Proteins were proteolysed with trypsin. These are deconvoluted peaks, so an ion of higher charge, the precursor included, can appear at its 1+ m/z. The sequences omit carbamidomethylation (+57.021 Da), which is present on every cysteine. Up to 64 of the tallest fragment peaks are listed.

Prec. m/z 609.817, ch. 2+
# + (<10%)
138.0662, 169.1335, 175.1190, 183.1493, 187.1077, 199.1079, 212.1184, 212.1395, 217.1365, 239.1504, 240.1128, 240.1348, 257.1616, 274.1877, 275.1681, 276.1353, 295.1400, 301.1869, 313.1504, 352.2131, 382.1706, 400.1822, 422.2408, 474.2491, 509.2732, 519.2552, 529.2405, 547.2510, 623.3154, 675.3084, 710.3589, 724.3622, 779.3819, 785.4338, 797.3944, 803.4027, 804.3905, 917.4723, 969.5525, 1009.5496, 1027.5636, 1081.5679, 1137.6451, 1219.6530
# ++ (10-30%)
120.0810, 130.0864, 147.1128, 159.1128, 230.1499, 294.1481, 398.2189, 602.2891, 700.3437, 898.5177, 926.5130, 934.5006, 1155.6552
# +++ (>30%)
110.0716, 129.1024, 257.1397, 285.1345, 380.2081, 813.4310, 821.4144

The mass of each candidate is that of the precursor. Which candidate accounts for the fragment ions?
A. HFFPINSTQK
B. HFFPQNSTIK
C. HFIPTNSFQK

C
In terms of matched b and y ions, the counts are 5 for A, 4 for B and 13 for C.

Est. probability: 0.99
Peak labels: 110.07 [imm. H], 120.08 [imm. F], 129.10 [y1-H2O], 130.09 [y1-NH3], 147.11 [y1], 199.11 [internal PT], 257.14 [a2], 257.16 [y2-H2O], 275.17 [y2], 276.14 [internal FQ], 285.13 [b2], 295.14 [internal PTN-H2O], 313.15 [internal PTN], 380.21 [b3-H2O], 398.22 [b3], 400.18 [internal PTNS], 422.24 [y3], 509.27 [y4], 547.25 [internal PTNSF], 623.32 [y5], 675.31 [internal PTNSFQ], 710.36 [b6], 724.36 [y6], 779.38 [b7-H2O], 797.39 [b7], 803.40 [y7-H2O], 804.39 [y7-NH3], 821.41 [y7], 917.47 [y8-NH3], 934.50 [y8], 1081.57 [y9]